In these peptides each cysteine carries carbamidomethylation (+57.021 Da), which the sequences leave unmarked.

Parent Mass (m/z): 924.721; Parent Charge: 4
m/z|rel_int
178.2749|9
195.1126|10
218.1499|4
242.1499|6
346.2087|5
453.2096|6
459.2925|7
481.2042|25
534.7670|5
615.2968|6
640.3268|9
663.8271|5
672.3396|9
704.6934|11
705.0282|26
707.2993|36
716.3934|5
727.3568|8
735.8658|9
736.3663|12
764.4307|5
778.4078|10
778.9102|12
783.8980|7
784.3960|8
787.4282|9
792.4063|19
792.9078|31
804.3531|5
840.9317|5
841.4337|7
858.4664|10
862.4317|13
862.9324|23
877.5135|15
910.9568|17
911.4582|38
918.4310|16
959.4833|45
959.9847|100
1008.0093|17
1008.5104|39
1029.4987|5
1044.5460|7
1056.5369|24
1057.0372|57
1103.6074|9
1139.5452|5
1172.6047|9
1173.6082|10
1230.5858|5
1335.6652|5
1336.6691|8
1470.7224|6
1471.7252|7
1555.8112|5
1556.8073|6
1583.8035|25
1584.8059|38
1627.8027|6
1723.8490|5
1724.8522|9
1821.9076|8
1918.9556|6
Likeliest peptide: (carb)-ATEHPEPPKAELQLPPPPPPGHYGAWAAQELQAK - 0.45 or anything else - 0.55
Neutral mass: 3694.855 Da
Peak assignments:
y2: 218.1499
y3: 346.2087
y4: 459.2925
b12²⁺: 672.3396
y20³⁺: 704.6934
y20³⁺+i: 705.0282
y6: 716.3934
b13-H2O²⁺: 727.3568
b13²⁺: 736.3663
b14-H2O²⁺: 783.8980
b14-NH3²⁺: 784.3960
y7: 787.4282
b14²⁺: 792.9078
b15²⁺: 841.4337
y8: 858.4664
y16²⁺: 862.4317
y16²⁺+i: 862.9324
y17²⁺: 910.9568
y18²⁺: 959.4833
y18²⁺+i: 959.9847
y19²⁺: 1008.0093
y19²⁺+i: 1008.5104
y9: 1044.5460
y20²⁺: 1056.5369
y20²⁺+i: 1057.0372
y11: 1172.6047
y11+i: 1173.6082
b11: 1230.5858
y12: 1335.6652
y12+i: 1336.6691
b13: 1471.7252
a14: 1556.8073
b14: 1584.8059
y16: 1723.8490
y16+i: 1724.8522

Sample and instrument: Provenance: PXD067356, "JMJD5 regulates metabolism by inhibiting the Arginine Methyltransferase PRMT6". The study's record names Homo sapiens and Mus musculus. Conditions of this sample: genotype: JMJD5 wild type. The enzyme used for digestion was trypsin. MS/MS on Orbitrap Fusion Lumos, fragmentation by HCD.